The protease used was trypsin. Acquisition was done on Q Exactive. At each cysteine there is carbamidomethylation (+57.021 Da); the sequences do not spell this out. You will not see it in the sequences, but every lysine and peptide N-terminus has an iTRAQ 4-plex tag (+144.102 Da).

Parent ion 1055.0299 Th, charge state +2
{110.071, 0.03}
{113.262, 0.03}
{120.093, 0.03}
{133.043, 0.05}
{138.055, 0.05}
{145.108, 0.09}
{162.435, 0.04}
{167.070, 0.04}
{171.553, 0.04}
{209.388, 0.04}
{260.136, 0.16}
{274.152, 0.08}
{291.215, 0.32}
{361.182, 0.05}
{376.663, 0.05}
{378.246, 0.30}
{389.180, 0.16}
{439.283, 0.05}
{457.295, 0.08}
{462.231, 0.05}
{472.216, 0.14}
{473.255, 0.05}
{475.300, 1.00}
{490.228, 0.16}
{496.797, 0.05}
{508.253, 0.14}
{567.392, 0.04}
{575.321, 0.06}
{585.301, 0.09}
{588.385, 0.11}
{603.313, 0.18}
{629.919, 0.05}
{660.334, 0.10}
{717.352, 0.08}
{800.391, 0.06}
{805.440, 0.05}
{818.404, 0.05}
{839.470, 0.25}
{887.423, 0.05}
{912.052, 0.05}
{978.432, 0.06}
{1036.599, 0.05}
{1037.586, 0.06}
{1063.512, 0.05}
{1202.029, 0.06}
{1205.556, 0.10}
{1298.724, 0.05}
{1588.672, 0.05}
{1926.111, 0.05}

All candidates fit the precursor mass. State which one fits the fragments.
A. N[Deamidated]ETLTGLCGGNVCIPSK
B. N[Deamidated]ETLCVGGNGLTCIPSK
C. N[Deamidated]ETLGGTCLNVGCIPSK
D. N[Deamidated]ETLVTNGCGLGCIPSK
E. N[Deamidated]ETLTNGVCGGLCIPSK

Choose C, N[Deamidated]ETLGGTCLNVGCIPSK. b and y ions matched to peaks: 8 for A, 8 for B, 14 for C, 9 for D and 9 for E.

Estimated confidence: confident, 99%
Interpreted peaks: 133.043: imm C(cam); 145.108: tag ion; 260.136: b1; 291.215: y1; 361.182: a2; 378.246: y2; 389.180: b2; 457.295: y3-H2O; 462.231: a3; 472.216: b3-H2O; 475.300: y3; 490.228: b3; 585.301: b4-H2O; 588.385: y4; 603.313: b4; 660.334: b5; 717.352: b6; 800.391: b7-H2O; 805.440: y6; 818.404: b7; 978.432: b8; 1205.556: b10